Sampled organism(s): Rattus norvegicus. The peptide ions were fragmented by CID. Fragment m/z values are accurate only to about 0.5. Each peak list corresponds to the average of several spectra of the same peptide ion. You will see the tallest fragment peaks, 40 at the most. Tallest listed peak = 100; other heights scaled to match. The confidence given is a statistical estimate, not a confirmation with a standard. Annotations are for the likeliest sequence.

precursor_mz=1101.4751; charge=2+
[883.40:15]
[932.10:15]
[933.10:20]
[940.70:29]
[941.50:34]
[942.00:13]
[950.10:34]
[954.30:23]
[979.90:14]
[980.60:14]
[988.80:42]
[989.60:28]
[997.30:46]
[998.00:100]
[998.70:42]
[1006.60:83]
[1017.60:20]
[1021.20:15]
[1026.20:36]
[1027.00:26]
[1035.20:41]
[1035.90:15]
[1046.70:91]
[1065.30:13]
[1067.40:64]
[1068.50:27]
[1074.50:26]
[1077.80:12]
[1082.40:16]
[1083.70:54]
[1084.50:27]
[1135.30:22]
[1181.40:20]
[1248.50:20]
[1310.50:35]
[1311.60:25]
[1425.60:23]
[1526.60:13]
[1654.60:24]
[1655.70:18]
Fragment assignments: y(9) 1021.20, y(10) 1135.30, y(11) 1248.50, b(8) 883.40, b(9) 954.30, b(10) 1067.40, b(11) 1181.40, b(12) 1310.50, b(13) 1425.60, b(14) 1526.60, b(15) 1654.60, b(18)++ 1006.60, b(10) M+1 1068.50, b(12) M+1 1311.60, b(15) M+1 1655.70
Proposed sequence: DTQTVHSNALNEDTQDELGD
Estimated confidence: almost certain
Calculated monoisotopic mass: 2200.9356 Da | Share of listed intensity explained: 35% | Backbone bonds with an ion: 9 of 19 | Protein match: Alpha-2-macroglobulin receptor-associated protein (Lrpap1, Q99068) | Organism: Rattus norvegicus | Order not shown by the fragments: D1-N8, D16-L18, G19-D20